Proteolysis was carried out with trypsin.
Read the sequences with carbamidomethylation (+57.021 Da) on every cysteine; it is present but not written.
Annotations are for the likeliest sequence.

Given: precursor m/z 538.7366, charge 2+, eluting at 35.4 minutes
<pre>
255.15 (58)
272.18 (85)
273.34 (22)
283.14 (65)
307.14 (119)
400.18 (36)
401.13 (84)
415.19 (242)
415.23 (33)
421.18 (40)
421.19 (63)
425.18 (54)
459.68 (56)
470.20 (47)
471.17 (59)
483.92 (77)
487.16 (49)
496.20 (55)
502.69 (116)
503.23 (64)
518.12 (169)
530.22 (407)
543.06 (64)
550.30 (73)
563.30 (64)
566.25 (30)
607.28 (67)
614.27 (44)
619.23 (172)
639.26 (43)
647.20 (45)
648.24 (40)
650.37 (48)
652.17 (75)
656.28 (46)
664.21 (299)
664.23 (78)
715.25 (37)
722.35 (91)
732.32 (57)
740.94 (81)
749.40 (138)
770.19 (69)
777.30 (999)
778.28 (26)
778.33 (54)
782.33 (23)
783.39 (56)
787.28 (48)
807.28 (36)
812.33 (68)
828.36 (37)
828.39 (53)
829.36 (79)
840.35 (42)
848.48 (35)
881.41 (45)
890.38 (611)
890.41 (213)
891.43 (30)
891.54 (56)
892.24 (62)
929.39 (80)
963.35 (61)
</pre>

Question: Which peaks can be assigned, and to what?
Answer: 307.14 y2 +CK, 421.18 y3 +N, 664.21 y4 +Y[Phospho], 777.30 y5 +L, 890.38 y6 +L, 656.28 b4, 530.22 parent-NH3++, 470.20 int LLY[Phospho]

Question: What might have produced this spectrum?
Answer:
#1 WLLY[Phospho]NCK 0.99